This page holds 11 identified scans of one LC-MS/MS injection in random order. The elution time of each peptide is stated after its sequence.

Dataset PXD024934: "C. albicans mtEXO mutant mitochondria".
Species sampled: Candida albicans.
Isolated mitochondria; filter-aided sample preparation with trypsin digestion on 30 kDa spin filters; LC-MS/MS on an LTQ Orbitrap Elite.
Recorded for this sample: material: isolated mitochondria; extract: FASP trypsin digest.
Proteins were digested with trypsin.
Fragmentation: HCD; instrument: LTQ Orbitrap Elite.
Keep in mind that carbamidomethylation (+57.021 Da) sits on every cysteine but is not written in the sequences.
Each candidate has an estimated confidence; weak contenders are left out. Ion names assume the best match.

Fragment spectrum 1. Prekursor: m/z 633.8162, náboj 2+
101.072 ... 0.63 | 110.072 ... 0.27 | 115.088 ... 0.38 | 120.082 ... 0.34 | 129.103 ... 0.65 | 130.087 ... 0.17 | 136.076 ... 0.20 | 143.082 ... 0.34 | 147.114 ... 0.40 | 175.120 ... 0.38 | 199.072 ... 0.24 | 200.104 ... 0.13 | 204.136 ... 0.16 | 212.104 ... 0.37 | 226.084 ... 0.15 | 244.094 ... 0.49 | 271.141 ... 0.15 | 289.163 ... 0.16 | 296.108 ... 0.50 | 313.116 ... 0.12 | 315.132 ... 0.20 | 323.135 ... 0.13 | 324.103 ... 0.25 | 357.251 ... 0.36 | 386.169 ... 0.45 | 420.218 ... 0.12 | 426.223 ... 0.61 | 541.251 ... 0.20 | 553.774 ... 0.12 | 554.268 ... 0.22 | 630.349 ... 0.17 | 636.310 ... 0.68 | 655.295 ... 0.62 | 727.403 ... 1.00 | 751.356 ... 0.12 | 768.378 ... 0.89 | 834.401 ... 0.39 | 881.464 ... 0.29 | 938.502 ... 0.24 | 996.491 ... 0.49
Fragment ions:
175.120	y1
289.163	y2
426.223	y3
541.251	y4
655.295	y5
768.378	y6
881.464	y7
996.491	y8
143.082	b2
271.141	b3
386.169	b4
751.356	y6-NH3
553.774	y9-H2O^2+
554.268	y9-NH3^2+
115.088	a2
200.104	internal AQ
244.094	internal QD
315.132	internal AQD
101.072	imm Q
110.072	imm H
Proposed sequence: AAQDILNDHNR (secure)
RT: 32.8 min

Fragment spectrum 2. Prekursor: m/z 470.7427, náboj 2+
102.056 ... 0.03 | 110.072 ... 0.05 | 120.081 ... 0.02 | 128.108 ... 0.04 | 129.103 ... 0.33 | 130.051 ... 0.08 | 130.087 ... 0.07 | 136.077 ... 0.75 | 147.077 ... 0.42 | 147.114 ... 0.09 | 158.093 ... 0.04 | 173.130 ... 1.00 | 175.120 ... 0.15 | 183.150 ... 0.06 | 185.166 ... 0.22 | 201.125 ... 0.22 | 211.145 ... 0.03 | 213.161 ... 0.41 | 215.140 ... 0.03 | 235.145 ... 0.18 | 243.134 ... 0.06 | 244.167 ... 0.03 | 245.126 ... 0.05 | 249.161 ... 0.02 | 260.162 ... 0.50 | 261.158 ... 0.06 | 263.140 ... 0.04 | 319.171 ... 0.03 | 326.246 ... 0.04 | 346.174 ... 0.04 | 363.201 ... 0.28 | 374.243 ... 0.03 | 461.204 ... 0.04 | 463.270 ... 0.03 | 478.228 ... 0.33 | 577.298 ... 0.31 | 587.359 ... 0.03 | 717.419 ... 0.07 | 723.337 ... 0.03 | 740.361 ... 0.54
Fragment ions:
175.120	y1
363.201	y3
478.228	y4
577.298	y5
740.361	y6
201.125	b2
158.093	y1-NH3
245.126	y2-NH3
461.204	y4-NH3
723.337	y6-NH3
346.174	b3-H2O
173.130	a2
235.145	internal YV-CO
263.140	internal YV
136.077	imm Y
Proposed sequence: SLYVDTSR (secure)
RT: 36.5 min

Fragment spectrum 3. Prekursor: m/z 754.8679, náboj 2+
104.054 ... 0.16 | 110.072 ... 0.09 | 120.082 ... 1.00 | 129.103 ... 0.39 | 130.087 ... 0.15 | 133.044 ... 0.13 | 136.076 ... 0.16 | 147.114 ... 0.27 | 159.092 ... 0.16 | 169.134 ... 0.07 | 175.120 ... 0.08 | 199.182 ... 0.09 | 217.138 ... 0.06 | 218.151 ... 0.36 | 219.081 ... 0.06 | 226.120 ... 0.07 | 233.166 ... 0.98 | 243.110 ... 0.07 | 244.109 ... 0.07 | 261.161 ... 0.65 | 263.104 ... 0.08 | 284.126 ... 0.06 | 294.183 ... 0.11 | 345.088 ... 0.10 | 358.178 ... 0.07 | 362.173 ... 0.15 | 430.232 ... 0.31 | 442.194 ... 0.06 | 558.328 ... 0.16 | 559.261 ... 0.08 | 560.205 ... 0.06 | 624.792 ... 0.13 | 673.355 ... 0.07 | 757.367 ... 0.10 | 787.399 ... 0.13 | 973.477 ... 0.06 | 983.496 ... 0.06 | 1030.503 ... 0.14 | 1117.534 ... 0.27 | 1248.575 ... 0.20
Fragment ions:
147.114	y1
218.151	y2
430.232	y4
558.328	y5
673.355	y6
787.399	y7
973.477	y8
1030.503	y9
1117.534	y10
1248.575	y11
624.792	y11^2+
261.161	b2
129.103	y1-H2O
130.087	y1-NH3
233.166	a2
219.081	internal MS
244.109	internal GW
284.126	internal PDA
104.054	imm M
120.082	imm F
159.092	imm W
Proposed sequence: FLMSGWNDKPDAK (secure)
RT: 71.0 min

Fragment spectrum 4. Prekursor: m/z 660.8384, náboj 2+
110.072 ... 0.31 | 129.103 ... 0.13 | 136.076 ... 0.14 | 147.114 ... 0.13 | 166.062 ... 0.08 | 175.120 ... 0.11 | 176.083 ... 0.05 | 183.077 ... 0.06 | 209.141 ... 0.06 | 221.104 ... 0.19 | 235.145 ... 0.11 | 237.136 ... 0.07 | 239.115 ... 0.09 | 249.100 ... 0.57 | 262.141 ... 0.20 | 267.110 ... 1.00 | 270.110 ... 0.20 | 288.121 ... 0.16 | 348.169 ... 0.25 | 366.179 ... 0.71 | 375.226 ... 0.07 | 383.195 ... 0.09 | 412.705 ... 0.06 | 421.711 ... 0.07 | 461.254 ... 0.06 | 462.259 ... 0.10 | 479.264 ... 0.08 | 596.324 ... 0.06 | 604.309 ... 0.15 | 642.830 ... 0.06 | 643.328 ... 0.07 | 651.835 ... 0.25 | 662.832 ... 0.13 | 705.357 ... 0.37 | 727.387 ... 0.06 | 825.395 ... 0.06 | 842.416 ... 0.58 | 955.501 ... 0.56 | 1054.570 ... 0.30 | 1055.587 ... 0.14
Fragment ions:
604.309	y5
705.357	y6
842.416	y7
421.711	y7^2+
955.501	y8
1054.570	y9
596.324	y10^2+
267.110	b2
366.179	b3
479.264	b4
825.395	y7-NH3
412.705	y7-H2O^2+
249.100	b2-H2O
348.169	b3-H2O
461.254	b4-H2O
239.115	a2
651.835	parent-H2O^2+
209.141	internal HV-CO
237.136	internal HV
110.072	imm H
Proposed sequence: EHVLHTSINRD (secure)
RT: 25.1 min

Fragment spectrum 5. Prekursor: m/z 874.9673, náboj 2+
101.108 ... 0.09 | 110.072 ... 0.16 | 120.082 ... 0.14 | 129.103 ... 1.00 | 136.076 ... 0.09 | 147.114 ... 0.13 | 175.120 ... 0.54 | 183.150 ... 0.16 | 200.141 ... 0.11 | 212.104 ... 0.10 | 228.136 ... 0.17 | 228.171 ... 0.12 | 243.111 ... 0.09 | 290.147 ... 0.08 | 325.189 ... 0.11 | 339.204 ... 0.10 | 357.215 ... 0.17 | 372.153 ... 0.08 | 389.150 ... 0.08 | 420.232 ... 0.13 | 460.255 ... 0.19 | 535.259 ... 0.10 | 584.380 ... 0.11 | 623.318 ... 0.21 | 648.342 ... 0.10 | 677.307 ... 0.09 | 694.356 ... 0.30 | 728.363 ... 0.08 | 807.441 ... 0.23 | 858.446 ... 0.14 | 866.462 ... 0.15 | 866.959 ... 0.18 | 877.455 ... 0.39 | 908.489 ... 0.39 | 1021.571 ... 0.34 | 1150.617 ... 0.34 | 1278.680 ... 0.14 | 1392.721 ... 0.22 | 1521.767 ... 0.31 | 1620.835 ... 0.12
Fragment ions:
175.120	y1
290.147	y2
460.255	y4
623.318	y5
694.356	y6
807.441	y7
908.489	y8
1021.571	y9
1150.617	y10
1278.680	y11
1392.721	y12
1521.767	y13
1620.835	y14
228.171	b2
357.215	b3
728.363	b6
339.204	b3-H2O
101.108	a1
866.462	parent-NH3^2+
243.111	internal NQ
372.153	internal ENQ
136.076	imm Y
866.959	parent-NH3^2+ 13C
Proposed sequence: KVENQELTLAYGIDR (secure)
RT: 74.1 min

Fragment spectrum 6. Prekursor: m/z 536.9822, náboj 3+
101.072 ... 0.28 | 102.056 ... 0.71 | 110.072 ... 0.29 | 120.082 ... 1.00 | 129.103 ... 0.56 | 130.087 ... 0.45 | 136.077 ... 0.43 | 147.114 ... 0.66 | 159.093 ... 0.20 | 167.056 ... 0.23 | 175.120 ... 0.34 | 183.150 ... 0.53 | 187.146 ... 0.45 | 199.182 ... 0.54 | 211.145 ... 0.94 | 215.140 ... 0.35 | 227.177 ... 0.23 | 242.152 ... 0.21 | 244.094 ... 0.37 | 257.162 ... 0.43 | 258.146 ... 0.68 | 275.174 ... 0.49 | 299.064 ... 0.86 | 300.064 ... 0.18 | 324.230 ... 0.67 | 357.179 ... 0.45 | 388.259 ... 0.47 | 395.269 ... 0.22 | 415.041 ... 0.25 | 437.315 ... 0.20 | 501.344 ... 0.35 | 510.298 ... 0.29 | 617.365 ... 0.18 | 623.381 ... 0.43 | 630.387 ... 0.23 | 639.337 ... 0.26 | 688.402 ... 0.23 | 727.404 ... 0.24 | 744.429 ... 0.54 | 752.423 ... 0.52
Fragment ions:
147.114	y1
275.174	y2
388.259	y3
501.344	y4
630.387	y5
744.429	y6
211.145	b2
324.230	b3
437.315	b4
623.381	b6
752.423	b7
129.103	y1-H2O
130.087	y1-NH3
257.162	y2-H2O
258.146	y2-NH3
727.404	y6-NH3
183.150	a2
199.182	internal II-CO
227.177	internal II
242.152	internal IQ
244.094	internal NE
357.179	internal ELN
395.269	internal PIIA
510.298	internal PIIAD
639.337	internal PIIADE
101.072	imm Q
102.056	imm E
Proposed sequence: IPIIADELNELIQK (secure)
RT: 151.2 min

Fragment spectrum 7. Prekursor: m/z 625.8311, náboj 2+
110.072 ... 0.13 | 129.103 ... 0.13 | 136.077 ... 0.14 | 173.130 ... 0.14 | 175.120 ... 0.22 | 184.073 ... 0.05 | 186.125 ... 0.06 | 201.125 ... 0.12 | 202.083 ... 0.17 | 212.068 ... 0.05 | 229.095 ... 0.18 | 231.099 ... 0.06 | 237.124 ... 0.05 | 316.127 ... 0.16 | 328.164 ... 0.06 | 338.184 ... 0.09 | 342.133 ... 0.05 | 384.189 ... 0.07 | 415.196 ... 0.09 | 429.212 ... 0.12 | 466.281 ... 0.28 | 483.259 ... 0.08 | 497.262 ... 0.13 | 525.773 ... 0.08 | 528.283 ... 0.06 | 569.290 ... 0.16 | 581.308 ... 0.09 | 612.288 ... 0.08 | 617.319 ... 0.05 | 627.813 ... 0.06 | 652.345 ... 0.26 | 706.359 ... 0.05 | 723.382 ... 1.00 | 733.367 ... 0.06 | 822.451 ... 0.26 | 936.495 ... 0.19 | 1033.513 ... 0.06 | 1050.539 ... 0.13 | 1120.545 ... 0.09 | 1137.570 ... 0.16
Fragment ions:
175.120	y1
338.184	y2
466.281	y3
581.308	y4
652.345	y5
723.382	y6
822.451	y7
936.495	y8
1050.539	y9
525.773	y9^2+
1137.570	y10
569.290	y10^2+
201.125	b2
429.212	b4
528.283	b5
706.359	y6-NH3
1033.513	y9-NH3
1120.545	y10-NH3
173.130	a2
617.319	parent-NH3^2+
184.073	internal SN-H2O
202.083	internal SN
229.095	internal NN
316.127	internal SNN
328.164	internal NNV
415.196	internal SNNV
136.077	imm Y
Proposed sequence: ISNNVAADKYR (secure)
RT: 26.0 min

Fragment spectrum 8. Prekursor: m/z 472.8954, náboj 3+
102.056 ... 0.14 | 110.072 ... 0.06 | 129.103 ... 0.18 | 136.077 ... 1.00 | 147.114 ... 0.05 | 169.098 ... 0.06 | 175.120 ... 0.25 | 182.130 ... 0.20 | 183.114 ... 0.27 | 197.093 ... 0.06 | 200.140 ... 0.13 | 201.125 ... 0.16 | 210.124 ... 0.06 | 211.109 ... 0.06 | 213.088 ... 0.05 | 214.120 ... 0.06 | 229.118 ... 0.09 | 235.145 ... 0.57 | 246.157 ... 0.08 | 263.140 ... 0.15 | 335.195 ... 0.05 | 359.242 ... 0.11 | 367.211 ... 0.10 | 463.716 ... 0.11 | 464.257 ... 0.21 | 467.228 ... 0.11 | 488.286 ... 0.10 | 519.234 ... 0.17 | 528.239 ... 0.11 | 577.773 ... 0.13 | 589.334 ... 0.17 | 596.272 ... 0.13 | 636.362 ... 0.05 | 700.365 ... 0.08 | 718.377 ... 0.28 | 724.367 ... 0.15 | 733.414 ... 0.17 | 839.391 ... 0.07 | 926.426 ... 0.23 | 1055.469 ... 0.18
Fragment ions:
175.120	y1
467.228	y3
596.272	y4
724.367	y5
839.391	y6
926.426	y7
463.716	y7^2+
1055.469	y8
528.239	y8^2+
577.773	y9^2+
263.140	b2
519.234	y8-H2O^2+
235.145	a2
201.125	internal VE-CO
211.109	internal VE-H2O
229.118	internal VE
102.056	imm E
136.077	imm Y
Proposed sequence: VYVESDKEYER (secure)
RT: 29.9 min

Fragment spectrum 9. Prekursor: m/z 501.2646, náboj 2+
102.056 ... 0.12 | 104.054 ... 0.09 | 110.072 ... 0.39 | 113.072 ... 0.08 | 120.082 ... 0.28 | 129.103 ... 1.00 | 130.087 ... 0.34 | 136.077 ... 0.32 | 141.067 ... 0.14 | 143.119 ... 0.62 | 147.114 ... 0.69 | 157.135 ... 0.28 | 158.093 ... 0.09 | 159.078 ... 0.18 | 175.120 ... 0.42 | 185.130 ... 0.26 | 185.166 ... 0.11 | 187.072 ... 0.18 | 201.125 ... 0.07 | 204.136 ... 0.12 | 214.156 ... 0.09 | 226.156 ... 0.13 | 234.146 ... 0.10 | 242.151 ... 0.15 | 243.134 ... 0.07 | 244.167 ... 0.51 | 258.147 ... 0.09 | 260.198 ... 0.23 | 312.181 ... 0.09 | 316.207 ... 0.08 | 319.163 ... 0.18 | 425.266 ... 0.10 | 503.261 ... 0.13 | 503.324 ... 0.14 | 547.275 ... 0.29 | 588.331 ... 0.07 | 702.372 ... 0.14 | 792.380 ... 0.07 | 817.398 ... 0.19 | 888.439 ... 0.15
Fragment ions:
175.120	y1
312.181	y2
425.266	y3
588.331	y4
702.372	y5
817.398	y6
888.439	y7
185.130	b2
158.093	y1-NH3
157.135	a2
110.072	imm H
136.077	imm Y
Proposed sequence: LADNYLHR (secure)
RT: 35.4 min

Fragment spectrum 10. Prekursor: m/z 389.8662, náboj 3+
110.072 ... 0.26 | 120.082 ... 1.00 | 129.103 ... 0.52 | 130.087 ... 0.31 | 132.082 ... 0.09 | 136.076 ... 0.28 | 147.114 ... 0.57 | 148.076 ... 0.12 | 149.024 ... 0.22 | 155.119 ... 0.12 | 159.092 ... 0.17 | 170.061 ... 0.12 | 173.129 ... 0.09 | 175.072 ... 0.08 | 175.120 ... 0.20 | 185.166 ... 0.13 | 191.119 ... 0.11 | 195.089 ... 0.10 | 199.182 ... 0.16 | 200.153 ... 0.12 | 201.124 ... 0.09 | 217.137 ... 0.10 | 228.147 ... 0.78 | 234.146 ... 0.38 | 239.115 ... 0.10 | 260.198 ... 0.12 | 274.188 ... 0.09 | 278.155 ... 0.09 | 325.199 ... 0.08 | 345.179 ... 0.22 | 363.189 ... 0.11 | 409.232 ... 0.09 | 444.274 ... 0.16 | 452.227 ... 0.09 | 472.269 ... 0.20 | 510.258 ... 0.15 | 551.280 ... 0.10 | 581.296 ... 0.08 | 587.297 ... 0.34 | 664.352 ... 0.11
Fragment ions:
147.114	y1
234.146	y2
363.189	y3
510.258	y4
581.296	y5
228.147	b2
325.199	b3
472.269	b4
587.297	b5
129.103	y1-H2O
130.087	y1-NH3
345.179	y3-H2O
200.153	a2
444.274	a4
120.082	imm F
Proposed sequence: RAPFDAFESK (secure)
RT: 57.4 min

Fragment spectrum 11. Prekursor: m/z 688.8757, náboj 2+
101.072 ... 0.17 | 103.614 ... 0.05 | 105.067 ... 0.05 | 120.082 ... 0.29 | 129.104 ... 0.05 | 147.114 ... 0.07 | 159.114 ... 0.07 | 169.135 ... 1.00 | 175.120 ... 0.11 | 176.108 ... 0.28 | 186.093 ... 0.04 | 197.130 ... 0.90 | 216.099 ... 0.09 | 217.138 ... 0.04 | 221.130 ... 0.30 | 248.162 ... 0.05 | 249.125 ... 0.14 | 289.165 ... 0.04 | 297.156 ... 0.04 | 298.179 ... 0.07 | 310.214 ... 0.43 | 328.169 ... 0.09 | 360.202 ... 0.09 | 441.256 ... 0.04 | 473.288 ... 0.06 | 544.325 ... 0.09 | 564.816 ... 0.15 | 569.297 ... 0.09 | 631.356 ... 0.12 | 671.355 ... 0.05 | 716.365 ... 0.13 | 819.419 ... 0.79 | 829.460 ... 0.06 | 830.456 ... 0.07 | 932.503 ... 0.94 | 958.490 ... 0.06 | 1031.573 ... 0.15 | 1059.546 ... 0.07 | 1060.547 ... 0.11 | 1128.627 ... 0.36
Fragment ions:
175.120	y1
289.165	y2
360.202	y3
473.288	y4
544.325	y5
631.356	y6
819.419	y8
932.503	y9
1031.573	y10
1128.627	y11
564.816	y11^2+
249.125	b2
328.169	b3-H2O
221.130	a2
169.135	internal PV-CO
197.130	internal PV
216.099	internal GSA
298.179	internal TPV
310.214	internal PVL
441.256	internal PVLM
120.082	imm F
Proposed sequence: FTPVLMGSALANR (secure)
Probably mixed in: VSQTELFSSFTK (2+, m/z 687.35): y1 147.114, y2 248.162, y5 569.297, y6 716.365, y8 958.490, y9 1059.546
RT: 96.9 min